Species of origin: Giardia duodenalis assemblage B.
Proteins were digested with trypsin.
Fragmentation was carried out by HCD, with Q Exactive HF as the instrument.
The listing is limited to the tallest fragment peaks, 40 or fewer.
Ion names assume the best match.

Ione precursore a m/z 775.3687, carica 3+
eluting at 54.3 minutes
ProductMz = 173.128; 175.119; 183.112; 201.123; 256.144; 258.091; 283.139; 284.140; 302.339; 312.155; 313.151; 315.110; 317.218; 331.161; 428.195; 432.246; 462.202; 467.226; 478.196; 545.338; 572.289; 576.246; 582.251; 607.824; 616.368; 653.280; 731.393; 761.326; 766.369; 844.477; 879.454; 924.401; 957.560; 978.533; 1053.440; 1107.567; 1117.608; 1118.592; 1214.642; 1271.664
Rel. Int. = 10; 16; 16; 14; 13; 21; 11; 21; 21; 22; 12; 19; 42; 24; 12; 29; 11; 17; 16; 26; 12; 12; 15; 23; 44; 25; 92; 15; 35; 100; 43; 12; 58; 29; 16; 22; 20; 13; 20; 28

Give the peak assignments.
256.144 = internal PW-CO | 258.091 = internal PC(+57.02) | 284.140 = internal PW | 313.151 = b3-H2O | 315.110 = internal GPC(+57.02) | 317.218 = y3 | 331.161 = b3 | 428.195 = internal GPC(+57.02)L | 432.246 = y4 | 478.196 = b4 | 576.246 = internal PWYE | 607.824 = y11(2+) | 616.368 = y6 | 731.393 = y7 | 761.326 = b6 | 844.477 = y8 | 924.401 = b7 | 957.560 = y9 | 1053.440 = b8 | 1214.642 = y11 | 1271.664 = y12

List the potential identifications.
SDKM(+15.99)PWYEGPC(+57.02)LIDAIDGLK [highly likely]

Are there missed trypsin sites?
Number missed: 1, directly after K3.

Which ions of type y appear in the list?
y3, y4, y6, y7, y8, y9, y11 and y12.

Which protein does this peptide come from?
Elongation factor 1-alpha (QR46_4633, A0A132NMZ1), residues 206 to 225.